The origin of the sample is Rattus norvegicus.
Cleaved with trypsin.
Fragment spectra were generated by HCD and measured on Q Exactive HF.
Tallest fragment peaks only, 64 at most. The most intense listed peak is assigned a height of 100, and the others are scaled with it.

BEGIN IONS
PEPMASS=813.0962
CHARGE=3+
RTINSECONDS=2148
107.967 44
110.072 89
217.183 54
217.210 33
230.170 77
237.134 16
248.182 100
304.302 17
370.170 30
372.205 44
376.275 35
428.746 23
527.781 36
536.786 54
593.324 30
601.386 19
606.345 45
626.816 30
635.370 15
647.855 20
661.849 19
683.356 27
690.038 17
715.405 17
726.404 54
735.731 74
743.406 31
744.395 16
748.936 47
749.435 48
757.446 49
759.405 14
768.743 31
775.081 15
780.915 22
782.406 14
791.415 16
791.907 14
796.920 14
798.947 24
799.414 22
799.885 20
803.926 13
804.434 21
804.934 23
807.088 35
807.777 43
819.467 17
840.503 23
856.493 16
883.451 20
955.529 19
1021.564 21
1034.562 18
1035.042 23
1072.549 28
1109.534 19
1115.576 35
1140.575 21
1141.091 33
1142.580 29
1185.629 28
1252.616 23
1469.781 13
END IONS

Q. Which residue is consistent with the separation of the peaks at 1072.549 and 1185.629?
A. Difference 113.080, in line with leucine or isoleucine (L/I) (residue mass 113.084).

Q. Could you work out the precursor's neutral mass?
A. Neutral mass = 3 × (m/z − 1.00728) = 2436.267 Da.

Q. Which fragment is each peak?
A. 370.17: y3 +HVD | 840.50: y5 +K(tmt)L | 955.53: y6 +D | 1115.58: y7 +C(cam) | 1252.62: y8 +H | 626.82: y8^2+ | 683.36: y9^2+ +L | 606.35: b4 | 743.41: b5 +H | 372.21: b5^2+ | 856.49: b6 +L | 428.75: b6^2+ | 1072.55: b8 +SE | 536.79: b8^2+ | 1185.63: b9 +L | 593.32: b9^2+ | 661.85: b10^2+ +H | 1034.56: b14^2+ | 782.41: y11-H2O^2+ | 527.78: b8-H2O^2+ | 715.41: a5 | 807.09: precursor-H2O^3+ | 110.07: H immonium | 230.17: cleaved tag

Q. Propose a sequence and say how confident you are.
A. (tmt)-GTFAHLSELHC(cam)DK(tmt)LHVD, probability 99%